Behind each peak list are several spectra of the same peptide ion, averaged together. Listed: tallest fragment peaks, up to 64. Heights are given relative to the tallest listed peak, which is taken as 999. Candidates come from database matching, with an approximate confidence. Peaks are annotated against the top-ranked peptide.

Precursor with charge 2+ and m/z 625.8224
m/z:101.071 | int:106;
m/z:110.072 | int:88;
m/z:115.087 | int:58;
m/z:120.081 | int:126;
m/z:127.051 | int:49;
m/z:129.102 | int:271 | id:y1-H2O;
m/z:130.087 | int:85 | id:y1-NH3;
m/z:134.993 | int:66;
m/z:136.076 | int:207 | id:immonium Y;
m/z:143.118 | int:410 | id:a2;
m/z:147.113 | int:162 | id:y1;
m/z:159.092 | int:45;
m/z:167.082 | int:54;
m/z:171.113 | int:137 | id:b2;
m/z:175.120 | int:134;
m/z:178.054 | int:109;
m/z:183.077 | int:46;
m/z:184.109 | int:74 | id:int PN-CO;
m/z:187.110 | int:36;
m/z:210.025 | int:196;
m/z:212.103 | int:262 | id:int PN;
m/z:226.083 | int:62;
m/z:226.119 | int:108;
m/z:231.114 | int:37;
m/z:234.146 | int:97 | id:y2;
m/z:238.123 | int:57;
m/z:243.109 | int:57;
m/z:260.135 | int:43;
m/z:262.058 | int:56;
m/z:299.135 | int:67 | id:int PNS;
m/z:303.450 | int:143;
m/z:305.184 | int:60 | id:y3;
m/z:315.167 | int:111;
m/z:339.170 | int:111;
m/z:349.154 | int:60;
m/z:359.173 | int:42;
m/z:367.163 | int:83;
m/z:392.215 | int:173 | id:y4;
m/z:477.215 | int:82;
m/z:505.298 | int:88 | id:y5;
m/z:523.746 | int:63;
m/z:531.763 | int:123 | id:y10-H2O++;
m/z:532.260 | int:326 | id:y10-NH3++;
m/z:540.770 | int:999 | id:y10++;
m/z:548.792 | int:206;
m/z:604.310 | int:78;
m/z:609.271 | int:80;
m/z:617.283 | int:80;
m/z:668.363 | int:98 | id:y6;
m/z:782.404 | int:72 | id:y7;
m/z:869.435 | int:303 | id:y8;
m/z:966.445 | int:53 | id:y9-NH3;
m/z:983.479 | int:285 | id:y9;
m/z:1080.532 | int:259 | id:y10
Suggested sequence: GLPNSNYLSASK
Probability correct: 99%
Runners-up: none found
PTMs: none
Chemical formula: C54H87N15O19
Share of listed intensity explained: 63%
Bonds covered: 10 of 11
Order not fixed by the main ion series: G1-L2

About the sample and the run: Sampled organism(s): Escherichia coli. How were the ions fragmented? By HCD.